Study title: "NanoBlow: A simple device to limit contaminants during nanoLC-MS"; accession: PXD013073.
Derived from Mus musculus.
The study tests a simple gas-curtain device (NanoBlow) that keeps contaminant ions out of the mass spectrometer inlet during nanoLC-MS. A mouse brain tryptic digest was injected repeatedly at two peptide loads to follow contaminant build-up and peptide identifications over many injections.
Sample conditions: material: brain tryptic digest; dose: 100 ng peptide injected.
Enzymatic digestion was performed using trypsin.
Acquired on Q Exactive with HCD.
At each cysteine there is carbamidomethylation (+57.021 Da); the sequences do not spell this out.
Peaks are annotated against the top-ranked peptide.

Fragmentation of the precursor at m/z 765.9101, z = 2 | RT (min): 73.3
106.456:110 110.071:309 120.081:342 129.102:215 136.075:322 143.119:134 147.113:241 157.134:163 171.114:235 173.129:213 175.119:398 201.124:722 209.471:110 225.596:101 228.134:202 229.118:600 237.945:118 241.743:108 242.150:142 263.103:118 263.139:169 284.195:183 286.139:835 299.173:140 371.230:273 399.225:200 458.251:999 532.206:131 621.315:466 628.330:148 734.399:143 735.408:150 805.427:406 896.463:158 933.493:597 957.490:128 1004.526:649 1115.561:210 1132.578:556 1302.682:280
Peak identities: y1 +R = 175.12 | y3 +PW = 458.25 | y4 +Y = 621.32 | y5 +L = 734.40 | y6 +A = 805.43 | y7 +Q = 933.49 | y8 +A = 1004.53 | y9 +Q = 1132.58 | y11 +GL = 1302.68 | b2 +VE = 229.12 | b3 +G = 286.14 | b4 +L = 399.23 | y9-NH3 = 1115.56 | a2 = 201.12 | a4 = 371.23 | internal-GL-CO = 143.12 | internal-GL = 171.11 | internal-LQ = 242.15 | internal-GLQ = 299.17 | imm. Y = 136.08
Ranking:
1. VEGLQAQALYPWR, 0.99
PTMs: none
Theoretical neutral mass: 1529.7991 Da
Intensity explained: 71%
Protein match: Intersectin-1 (Itsn1, Q9Z0R4)
Location: 906-918
Taxon: Mus musculus
Neutral mass: 1529.806 Da